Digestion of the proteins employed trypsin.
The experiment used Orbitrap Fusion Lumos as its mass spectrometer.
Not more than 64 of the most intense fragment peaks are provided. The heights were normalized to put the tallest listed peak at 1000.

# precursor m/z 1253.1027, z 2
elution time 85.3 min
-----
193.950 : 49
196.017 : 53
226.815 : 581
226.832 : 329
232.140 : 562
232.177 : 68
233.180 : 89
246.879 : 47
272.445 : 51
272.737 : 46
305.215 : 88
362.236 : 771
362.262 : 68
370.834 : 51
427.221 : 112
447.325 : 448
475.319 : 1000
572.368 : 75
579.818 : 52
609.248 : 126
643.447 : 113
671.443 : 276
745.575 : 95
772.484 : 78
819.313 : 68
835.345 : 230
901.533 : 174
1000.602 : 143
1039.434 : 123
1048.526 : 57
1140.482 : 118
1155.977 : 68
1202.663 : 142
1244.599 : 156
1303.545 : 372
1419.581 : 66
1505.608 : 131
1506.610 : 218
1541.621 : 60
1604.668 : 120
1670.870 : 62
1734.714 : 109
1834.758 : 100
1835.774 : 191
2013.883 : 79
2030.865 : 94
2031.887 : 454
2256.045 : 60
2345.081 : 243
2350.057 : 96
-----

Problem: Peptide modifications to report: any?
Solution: Modified: yes (a TMTpro tag on the N-terminus).

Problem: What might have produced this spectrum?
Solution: [+304.2071]-GLPVTEVSDYTGFPEMMDGR (prob. 0.99)

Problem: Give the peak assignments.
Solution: {"475.32": "b_2", "362.24": "b_1", "232.14": "y_2", "447.33": "a_2", "1303.55": "y_11", "671.44": "b_4", "835.35": "y_7", "1506.61": "y_13 iso1", "1835.77": "y_16 iso1", "901.53": "b_6", "1244.60": "prec-NH3^2", "1000.60": "b_7", "1202.66": "b_9", "1505.61": "y_13", "609.25": "y_5", "1039.43": "y_9", "1604.67": "y_14", "1140.48": "y_10", "643.45": "a_4", "427.22": "int. PVTE", "1834.76": "y_16", "2030.87": "y_18", "305.22": "cleaved tag", "772.48": "b_5", "572.37": "b_3", "1670.87": "b_13", "2256.05": "b_18-H2O"}

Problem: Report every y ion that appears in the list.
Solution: y2, y5, y7, y9, y10, y11, y13, y14, y16 and y18.

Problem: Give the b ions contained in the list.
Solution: b1, b2, b3, b4, b5, b6, b7, b9 and b13.

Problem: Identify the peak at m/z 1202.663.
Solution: The identity of the m/z 1202.663 peak is b_9: the first 9 residues (GLPVTEVSD), charge 1+.